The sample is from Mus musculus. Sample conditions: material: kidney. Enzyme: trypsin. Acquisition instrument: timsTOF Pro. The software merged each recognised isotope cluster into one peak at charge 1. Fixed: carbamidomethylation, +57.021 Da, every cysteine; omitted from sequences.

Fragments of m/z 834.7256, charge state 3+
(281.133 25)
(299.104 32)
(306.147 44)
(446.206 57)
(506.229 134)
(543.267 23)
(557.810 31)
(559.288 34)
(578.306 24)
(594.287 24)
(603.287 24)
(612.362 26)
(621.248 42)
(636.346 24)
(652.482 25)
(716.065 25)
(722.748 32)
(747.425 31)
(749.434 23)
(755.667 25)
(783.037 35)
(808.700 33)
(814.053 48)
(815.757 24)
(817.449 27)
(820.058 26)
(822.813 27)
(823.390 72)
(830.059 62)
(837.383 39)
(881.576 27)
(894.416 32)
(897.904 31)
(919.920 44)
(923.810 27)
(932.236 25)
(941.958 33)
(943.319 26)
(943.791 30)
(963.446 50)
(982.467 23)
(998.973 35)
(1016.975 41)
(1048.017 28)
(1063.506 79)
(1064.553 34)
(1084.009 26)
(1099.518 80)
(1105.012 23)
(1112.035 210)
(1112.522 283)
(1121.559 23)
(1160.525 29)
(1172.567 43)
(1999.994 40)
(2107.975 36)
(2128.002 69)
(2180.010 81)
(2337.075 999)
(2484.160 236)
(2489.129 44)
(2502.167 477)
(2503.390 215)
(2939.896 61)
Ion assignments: {"b3": 306.147, "b5-H2O": 446.206, "y4": 506.229, "b6-H2O": 559.288, "int(CDK(+86.04)L)": 603.287, "y5": 621.248, "b14^2": 823.390, "y14^2": 919.920, "y15^2": 963.446, "b17^2": 998.973, "y17^2": 1063.506, "b19^2": 1112.035, "b20-NH3^2": 1160.525, "y19^2": 1172.567, "y17-H2O": 2107.975, "y18-NH3": 2180.010, "b20": 2337.075, "prec": 2502.167}
Top candidate: GTFASLSELHCDK(+86.04)LHVDPENF, probable
Modified residues: hydroxyisobutyrylation on K13
Calculated mass: 2501.1533 Da
Mass error: +0.7 ppm
Matched intensity: 54%
Bonds covered: 10 of 20
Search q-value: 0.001
Measured neutral mass: 2501.155 Da
Order not shown by the fragments: G1-T2, S5-L6, E8-L14, H15-V16, P18-E19